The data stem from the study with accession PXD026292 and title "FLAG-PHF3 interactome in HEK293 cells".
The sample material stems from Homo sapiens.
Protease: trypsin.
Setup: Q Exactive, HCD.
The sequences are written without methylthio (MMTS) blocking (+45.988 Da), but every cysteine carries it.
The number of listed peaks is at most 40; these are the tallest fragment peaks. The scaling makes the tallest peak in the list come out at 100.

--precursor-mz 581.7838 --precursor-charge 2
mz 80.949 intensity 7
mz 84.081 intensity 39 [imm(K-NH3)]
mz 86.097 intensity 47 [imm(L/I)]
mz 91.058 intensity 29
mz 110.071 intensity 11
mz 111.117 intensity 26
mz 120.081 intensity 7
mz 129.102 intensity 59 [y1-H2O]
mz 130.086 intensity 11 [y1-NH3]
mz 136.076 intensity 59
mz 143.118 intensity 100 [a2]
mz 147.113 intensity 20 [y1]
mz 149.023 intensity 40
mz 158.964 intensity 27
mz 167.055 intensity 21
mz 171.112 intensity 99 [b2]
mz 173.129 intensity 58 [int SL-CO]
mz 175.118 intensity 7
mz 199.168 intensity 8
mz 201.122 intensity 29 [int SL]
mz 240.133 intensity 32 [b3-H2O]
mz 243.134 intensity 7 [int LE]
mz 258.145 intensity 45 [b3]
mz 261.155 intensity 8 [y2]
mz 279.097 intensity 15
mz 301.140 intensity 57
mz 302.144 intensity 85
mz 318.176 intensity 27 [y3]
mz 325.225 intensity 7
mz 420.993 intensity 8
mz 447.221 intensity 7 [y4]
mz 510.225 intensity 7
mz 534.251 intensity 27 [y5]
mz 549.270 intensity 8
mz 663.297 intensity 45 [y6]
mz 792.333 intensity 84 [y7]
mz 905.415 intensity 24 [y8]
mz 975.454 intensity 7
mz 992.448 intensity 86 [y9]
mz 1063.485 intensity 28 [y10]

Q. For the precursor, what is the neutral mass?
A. 1161.553 Da; that is (m/z − 1.00728) times 2.

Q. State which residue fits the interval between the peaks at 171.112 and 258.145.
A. A residue mass of 87.032, that of serine (S), matches the observed gap of 87.033.

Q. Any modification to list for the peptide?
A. None.

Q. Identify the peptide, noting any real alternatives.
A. VASLEESEGNK
Probability correct: 0.99

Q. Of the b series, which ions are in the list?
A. b2 and b3.

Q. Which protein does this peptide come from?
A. Cytoskeleton-associated protein 4 (CKAP4, Q07065), residues 273 to 283.

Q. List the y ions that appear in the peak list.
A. y1, y2, y3, y4, y5, y6, y7, y8, y9 and y10.